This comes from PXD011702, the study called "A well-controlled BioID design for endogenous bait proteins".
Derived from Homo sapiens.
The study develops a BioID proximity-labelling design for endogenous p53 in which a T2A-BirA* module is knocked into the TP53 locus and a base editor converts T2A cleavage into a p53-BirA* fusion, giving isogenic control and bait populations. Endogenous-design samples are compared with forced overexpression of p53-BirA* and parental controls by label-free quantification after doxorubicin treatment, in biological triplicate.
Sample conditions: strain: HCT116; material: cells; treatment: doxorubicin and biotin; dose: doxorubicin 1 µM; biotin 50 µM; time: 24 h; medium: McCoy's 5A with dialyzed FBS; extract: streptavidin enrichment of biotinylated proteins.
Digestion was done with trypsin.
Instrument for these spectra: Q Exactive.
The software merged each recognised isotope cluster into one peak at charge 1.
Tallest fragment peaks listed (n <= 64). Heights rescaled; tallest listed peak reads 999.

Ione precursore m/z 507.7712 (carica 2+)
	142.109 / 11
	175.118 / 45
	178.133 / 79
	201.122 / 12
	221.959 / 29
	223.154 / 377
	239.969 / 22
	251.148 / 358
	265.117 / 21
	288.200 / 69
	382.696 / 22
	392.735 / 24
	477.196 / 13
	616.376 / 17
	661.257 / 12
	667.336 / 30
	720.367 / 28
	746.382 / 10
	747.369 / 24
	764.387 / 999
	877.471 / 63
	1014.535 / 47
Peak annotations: 175.12 = y1+ +R, 288.20 = y2+ +L, 667.34 = y5+ +SYE, 764.39 = y6+ +P, 382.70 = y6++, 877.47 = y7+ +L, 251.15 = b2+ +HL, 746.38 = y6-H2O+, 747.37 = y6-NH3+, 223.15 = a2+, 1014.54 = precursor+, 477.20 = PSYE internal
Peptide matches:
* HLPSYELR (prob. 0.99)
Elemental formula: C46H71N13O13
Monoisotopic mass: 1013.5294 Da
Precursor error: -1.6 ppm
Explained intensity: 89%
Measured neutral mass: 1013.528 Da
Residues whose order the peaks leave open: S4-E6